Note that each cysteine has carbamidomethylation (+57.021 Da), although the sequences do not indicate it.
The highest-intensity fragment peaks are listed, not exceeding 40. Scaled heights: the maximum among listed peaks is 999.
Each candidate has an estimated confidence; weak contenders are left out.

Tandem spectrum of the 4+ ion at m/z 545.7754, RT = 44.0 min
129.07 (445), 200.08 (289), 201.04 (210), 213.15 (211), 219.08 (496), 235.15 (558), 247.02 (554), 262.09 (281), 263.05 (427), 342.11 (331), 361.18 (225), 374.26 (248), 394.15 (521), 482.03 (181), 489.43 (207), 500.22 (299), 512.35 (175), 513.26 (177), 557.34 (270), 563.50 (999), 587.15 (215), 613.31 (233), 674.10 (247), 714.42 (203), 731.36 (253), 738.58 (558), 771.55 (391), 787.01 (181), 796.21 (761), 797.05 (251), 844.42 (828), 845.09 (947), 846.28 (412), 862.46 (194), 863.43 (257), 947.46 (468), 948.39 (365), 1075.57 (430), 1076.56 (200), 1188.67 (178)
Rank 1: MDFVPDESAIKTDEIKVDK [very strong]
Mods: none | Precursor mass error: +0.3 ppm | Observed mass: 2179.072 Da
Interpreted peaks:
129.07  y1-H2O
219.08  a2
247.02  b2
262.09  y2
361.18  y3
394.15  b3
489.43  y4
563.50  y15^3+
674.10  y12^2+
714.42  y6-NH3
731.36  y6
738.58  y13^2+
787.01  y14-H2O^2+
796.21  y14^2+
844.42  y15^2+
947.46  y8
1075.57  y9
1076.56  y9 isotope
1188.67  y10

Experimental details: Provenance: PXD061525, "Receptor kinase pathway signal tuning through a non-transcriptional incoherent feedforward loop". Sampled organism(s): Arabidopsis thaliana. Sample details: treatment: CLE45 peptide; material: roots; dose: 20 nM; time: 3 h treatment; extract: anti-GFP immunoprecipitate, gel lane 15-250 kDa. Peptides were produced with trypsin as the protease. These spectra were measured on Orbitrap Fusion. MS2 resolution: low (0.5 m/z tolerance).